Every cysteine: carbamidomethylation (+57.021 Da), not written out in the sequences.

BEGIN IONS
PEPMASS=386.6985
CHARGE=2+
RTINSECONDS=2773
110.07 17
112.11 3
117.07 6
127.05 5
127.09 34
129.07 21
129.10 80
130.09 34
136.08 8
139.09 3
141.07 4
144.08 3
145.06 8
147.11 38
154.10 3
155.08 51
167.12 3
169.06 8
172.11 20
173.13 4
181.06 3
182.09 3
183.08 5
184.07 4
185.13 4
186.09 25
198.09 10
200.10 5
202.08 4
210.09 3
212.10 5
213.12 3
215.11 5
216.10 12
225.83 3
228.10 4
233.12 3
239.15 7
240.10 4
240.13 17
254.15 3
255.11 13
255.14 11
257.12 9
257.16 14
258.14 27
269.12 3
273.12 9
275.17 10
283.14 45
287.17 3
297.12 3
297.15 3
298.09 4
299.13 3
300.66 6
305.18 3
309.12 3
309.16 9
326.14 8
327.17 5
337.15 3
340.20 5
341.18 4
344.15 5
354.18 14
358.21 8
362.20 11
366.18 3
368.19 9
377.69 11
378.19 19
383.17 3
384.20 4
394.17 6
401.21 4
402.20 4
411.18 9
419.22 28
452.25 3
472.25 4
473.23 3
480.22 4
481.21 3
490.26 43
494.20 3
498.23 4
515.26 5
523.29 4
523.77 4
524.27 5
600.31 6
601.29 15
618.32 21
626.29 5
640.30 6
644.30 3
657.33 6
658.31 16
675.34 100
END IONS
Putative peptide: PGQAGSQK
Confidence: confident, 99%
Molecular formula: C31H53N11O12
Theoretical neutral mass: 771.3875 Da
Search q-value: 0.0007
Protein match: AT-rich interactive domain-containing protein 2 (ARID2, Q68CP9)
Protein positions: 1705-1712
Precursor neutral mass: 771.382 Da
Peptide ends: one end was not made by the enzyme
Assigned peaks:
117.07  int(GS-CO)
127.05  int(GS-H2O)
127.09  a2+
129.07  int(AG)
129.10  y1-H2O+
130.09  y1-NH3+
145.06  int(GS)
147.11  y1+
155.08  b2+
172.11  int(QA-CO)
186.09  int(GQ)
198.09  int(SQ-H2O)
200.10  int(QA)
216.10  int(SQ)
255.11  int(GSQ-H2O)
255.14  a3+
257.12  int(GQA)
257.16  y2-H2O+
258.14  y2-NH3+
273.12  int(GSQ)
275.17  y2+
283.14  b3+
300.66  y6-H2O++
337.15  b4-NH3+
354.18  b4+
362.20  y3+
377.69  prec-H2O++
378.19  prec-NH3++
394.17  b5-NH3+
401.21  y4-H2O+
419.22  y4+
472.25  y5-H2O+
473.23  y5-NH3+
480.22  b6-H2O+
481.21  b6-NH3+
490.26  y5+
498.23  b6+
600.31  y6-H2O+
601.29  y6-NH3+
618.32  y6+
626.29  b7+
657.33  y7-H2O+
658.31  y7-NH3+
675.34  y7+

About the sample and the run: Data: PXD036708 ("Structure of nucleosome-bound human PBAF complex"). Species sampled: Homo sapiens. The protein sample was treated with trypsin for digestion. Which instrument and fragmentation? Q Exactive and HCD.